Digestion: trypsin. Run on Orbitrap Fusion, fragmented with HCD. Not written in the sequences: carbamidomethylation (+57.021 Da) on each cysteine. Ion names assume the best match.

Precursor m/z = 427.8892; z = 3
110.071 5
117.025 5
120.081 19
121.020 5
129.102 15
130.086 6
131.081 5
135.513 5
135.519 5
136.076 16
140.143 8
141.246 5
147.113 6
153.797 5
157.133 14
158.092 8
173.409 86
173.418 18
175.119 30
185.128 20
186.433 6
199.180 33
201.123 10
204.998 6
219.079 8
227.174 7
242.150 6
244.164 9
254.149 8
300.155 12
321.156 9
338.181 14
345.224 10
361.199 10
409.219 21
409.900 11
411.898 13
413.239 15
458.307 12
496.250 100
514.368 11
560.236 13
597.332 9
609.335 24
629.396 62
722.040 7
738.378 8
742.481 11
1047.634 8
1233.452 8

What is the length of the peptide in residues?
Length: 11 residues.

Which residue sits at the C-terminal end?
R = arginine.

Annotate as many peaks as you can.
m/z 496.25: y_4
m/z 175.12: y_1
m/z 609.34: y_5
m/z 409.22: y_3
m/z 185.13: b_2
m/z 136.08: imm(Y)
m/z 413.24: b_4
m/z 338.18: y_2
m/z 157.13: a_2
m/z 300.16: internal ALD
m/z 321.16: y_2-NH3
m/z 158.09: y_1-NH3
m/z 738.38: y_6

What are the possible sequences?
LALDMEISAYR
Assignment confidence: confident, 99%

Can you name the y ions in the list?
y1, y2, y3, y4, y5 and y6.

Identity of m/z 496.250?
The signal at m/z 496.250 corresponds to y_4, namely the last 4 residues (SAYR), charge 1+.

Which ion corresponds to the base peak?
You are looking at y_4 at m/z 496.250, which corresponds to the last 4 residues (SAYR), charge 1+.

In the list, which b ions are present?
b2 and b4.